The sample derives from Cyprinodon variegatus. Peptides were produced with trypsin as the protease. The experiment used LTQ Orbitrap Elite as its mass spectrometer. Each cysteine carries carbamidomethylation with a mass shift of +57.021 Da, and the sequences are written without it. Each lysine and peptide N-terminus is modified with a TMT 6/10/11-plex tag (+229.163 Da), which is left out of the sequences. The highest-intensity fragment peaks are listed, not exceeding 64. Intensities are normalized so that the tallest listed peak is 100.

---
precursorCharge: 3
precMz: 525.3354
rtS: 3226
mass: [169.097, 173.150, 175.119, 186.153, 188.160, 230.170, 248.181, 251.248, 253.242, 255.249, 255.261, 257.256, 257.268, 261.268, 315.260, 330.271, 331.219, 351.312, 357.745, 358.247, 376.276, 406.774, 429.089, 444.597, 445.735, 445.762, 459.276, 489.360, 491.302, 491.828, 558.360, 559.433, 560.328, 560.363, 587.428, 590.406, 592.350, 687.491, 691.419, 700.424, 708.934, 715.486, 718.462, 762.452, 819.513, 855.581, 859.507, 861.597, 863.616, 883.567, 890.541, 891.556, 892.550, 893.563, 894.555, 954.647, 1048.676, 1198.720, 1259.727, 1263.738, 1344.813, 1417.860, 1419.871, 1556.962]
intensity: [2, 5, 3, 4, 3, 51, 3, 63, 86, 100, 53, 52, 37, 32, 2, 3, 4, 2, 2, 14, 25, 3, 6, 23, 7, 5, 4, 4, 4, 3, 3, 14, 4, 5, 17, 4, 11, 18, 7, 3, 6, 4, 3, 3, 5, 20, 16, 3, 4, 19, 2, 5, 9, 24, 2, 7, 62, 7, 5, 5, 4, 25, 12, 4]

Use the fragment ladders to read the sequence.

Precursor m/z = 525.3354, charge = 3+, neutral mass = 1572.984 Da.

Here is the y series, read from the C-terminus and starting from water plus a proton (19.018):
y1 376.276: +357.258 = K(+229.16)
y2 491.302: +115.026 = D
y3 592.350: +101.048 = T
y4 691.419: +99.069 = V
y5 762.452: +71.033 = A
y6 859.507: +97.055 = P
Step from the last y ion to MH+: 714.48 = a gap that may be K(+229.16) + Q, after taking off the terminal +229.16 (this step gives no order)

b ions in order from the N-terminus, measured from a proton (1.007):
b1 587.428: +586.421 = K(+229.16) with the terminal +229.16
b2 715.486: +128.058 = Q
b(n) 1198.720: +483.234 = a gap, not read here
Gap from the last b ion to MH+ - H2O: 357.26 = K(+229.16)

The peptide KQPAVTDK is the match, with a theoretical mass of 1572.981 Da.

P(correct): 99%
Peaks accounted for:
mz,ion
230.170,whole tag
376.276,y_1+
687.491,a_2+
587.428,b_1+
859.507,y_6+
358.247,b_2++
559.433,a_1+
592.350,y_3+
691.419,y_4+
1198.720,b_7+
715.486,b_2+
491.302,y_2+
762.452,y_5+
491.828,b_5++
406.774,b_3++